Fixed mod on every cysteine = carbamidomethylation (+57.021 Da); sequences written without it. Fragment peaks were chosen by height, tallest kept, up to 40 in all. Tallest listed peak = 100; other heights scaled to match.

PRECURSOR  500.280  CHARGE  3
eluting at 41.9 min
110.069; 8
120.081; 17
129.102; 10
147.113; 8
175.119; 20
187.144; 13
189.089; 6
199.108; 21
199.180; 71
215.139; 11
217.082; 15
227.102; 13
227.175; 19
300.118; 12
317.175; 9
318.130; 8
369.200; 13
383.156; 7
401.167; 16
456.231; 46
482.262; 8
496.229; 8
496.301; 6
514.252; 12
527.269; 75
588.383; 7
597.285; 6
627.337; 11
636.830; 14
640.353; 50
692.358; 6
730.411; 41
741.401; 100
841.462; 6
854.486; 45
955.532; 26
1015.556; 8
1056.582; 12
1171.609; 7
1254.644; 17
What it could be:
1. ILTDTTLTLASGHR (0.99)
PTMs: none; Calculated monoisotopic mass: 1497.8151 Da; Share of listed intensity explained: 74%; Backbone bonds with an ion: 11 of 13; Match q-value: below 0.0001; From protein: ABC transporter domain-containing protein (SMACR_00638, A0A8S8ZE05); Position in protein: 211-224; Precursor neutral mass: 1497.818 Da
Assignments: y1 (175.119); y3 (369.200); y4 (456.231); y5 (527.269); y6 (640.353); y7 (741.401); y8 (854.486); y9 (955.532); y10 (1056.582); y11 (1171.609); y12++ (636.830); b2 (227.175); y12-H2O (1254.644); b6-H2O (627.337); b8-H2O (841.462); a2 (199.180); internal LT-CO (187.144); internal TD-CO (189.089); internal LT (215.139); internal TD (217.082); internal TDT-H2O (300.118); internal TDT (318.130)

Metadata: Source organism: Sordaria macrospora. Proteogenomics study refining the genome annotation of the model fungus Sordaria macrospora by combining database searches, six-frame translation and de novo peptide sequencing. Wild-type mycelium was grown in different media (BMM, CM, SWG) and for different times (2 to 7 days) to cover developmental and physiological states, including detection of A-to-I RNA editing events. Recorded for this sample: strain: R19027 (wild type); genotype: wild type; genome: PRJNA391581; material: mycelium; time: 7 days; medium: BMM liquid medium; method: trypsin digestion, pH 8. The proteins were cleaved with trypsin.